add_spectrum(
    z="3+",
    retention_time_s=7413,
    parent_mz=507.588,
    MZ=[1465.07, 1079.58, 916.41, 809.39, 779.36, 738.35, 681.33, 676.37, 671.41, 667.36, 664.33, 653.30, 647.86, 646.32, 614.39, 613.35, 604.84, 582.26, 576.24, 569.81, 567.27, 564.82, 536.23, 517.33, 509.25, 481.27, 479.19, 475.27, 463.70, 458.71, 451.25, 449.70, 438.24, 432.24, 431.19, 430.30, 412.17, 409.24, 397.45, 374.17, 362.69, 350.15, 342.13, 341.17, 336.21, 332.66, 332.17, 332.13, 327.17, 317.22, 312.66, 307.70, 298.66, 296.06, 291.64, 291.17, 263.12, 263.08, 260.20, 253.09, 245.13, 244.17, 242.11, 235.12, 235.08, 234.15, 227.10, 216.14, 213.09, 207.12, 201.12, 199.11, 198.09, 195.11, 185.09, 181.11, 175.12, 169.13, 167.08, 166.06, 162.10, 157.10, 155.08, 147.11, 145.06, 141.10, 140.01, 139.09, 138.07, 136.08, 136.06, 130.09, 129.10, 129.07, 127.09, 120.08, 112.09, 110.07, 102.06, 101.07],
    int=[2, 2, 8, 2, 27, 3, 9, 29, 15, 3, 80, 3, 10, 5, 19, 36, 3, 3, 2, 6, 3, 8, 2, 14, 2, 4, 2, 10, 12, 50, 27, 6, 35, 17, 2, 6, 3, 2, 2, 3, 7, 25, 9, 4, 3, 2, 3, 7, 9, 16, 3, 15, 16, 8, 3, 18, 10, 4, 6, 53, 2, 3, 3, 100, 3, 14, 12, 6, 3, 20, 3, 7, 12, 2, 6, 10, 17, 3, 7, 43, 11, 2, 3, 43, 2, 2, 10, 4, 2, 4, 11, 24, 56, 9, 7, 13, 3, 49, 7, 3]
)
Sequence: AGS[Phospho]PSRDVGPSLGLK (99%)
Mods: phosphorylation on S3
Matched intensity: 28%
Protein: Partitioning defective 3 homolog (PARD3, Q8TEW0)
Species: Homo sapiens
Peak annotations: 101.07 [a2], 112.09 [Imm-R-NH3], 129.07 [b2], 129.10 [y1-H2O], 130.09 [y1-NH3], 147.11 [y1], 198.09 [b3-H3PO4], 242.11 [internal GPS], 260.20 [y2], 296.06 [b3], 307.70 [y6++], 317.22 [y3], 336.21 [y7++], 409.24 [y12+++], 430.30 [y4], 517.33 [y5], 564.82 [y11++], 604.84 [y12-NH3++], 613.35 [y12++], 614.39 [y6], 647.86 [y13-H3PO4++], 653.30 [b7-H3PO4], 671.41 [y7], 676.37 [y14-H3PO4++], 809.39 [b9-H3PO4]

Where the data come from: The sample material stems from Homo sapiens. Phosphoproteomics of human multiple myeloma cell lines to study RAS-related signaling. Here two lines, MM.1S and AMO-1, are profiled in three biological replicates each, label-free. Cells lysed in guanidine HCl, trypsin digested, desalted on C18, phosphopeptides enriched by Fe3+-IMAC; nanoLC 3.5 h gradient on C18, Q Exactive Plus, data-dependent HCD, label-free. The sample: health: multiple myeloma; strain: MM.1S; extract: phosphopeptide enrichment (Fe3+-IMAC). Peptides were produced with trypsin as the protease. The fragmentation method was HCD, and the measurements were made on Q Exactive Plus.